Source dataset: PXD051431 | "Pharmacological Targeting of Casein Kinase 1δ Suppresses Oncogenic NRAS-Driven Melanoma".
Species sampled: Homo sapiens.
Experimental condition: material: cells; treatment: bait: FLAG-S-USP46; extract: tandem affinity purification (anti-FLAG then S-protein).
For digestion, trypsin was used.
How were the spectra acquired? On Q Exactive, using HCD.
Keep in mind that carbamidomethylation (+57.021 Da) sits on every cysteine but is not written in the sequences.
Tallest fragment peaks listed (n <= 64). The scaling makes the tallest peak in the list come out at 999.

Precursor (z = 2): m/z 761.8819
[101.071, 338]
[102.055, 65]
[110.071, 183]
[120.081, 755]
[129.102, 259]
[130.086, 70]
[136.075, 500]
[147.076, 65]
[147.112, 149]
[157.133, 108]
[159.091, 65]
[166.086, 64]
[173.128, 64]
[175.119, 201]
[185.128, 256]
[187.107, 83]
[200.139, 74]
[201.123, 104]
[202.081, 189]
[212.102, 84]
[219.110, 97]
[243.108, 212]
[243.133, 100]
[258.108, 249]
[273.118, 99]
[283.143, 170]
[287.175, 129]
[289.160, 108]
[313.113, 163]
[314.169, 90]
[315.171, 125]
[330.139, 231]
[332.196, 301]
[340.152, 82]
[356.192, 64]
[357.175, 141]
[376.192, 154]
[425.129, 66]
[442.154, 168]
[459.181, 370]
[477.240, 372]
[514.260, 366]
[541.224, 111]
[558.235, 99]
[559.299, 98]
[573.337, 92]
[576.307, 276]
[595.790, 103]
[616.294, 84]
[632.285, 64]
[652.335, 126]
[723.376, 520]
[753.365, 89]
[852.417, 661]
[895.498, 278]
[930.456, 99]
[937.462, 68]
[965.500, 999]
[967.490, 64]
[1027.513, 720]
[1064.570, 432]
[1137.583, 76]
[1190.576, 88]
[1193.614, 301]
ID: SNQEVLEFVTSGGR, 99%
Modifications: none
Calculated monoisotopic mass: 1521.7423 Da
Precursor error: +4.5 ppm
Explained intensity: 58%
Protein: ALK tyrosine kinase receptor (ALK, Q9UM73)
Species: Homo sapiens
Observed mass: 1521.749 Da
Fragment matches:
m/z 965.500: y9
m/z 120.081: imm(F)
m/z 852.417: y8
m/z 723.376: y7
m/z 1064.570: y10
m/z 477.240: y5
m/z 459.181: b4
m/z 101.071: imm(Q)
m/z 1193.614: y11
m/z 576.307: y6
m/z 258.108: internal-QE
m/z 330.139: b3
m/z 243.108: internal-NQ
m/z 175.119: y1
m/z 202.081: b2
m/z 442.154: b4-NH3
m/z 313.113: b3-NH3
m/z 376.192: y4
m/z 357.175: internal-QEV
m/z 652.335: y12-H2O^2+
m/z 541.224: b5-NH3
m/z 289.160: y3
m/z 201.123: internal-VT
m/z 243.133: internal-LE
m/z 753.365: prec-NH3^2+
m/z 102.055: imm(E)
m/z 173.128: internal-VT-CO